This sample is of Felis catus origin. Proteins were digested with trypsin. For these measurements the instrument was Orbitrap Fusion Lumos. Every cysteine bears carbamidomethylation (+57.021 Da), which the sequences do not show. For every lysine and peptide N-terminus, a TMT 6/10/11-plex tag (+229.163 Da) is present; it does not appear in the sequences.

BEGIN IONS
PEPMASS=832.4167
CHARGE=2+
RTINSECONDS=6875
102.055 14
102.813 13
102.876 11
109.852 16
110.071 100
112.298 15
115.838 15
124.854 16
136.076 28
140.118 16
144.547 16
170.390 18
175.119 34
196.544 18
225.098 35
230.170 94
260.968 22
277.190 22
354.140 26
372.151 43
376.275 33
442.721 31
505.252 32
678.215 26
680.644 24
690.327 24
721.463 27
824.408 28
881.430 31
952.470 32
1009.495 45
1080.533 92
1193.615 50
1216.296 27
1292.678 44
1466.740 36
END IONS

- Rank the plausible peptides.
  1. GFGFGQ(deam)GAGALVHSE - 0.95

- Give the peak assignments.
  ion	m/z
E immonium	102.055
H immonium	110.071
int. HS	225.098
whole tag	230.170
y3-18	354.140
y3	372.151
b6	824.408
b7	881.430
b8	952.470
b9	1009.495
b10	1080.533
b11	1193.615
b12	1292.678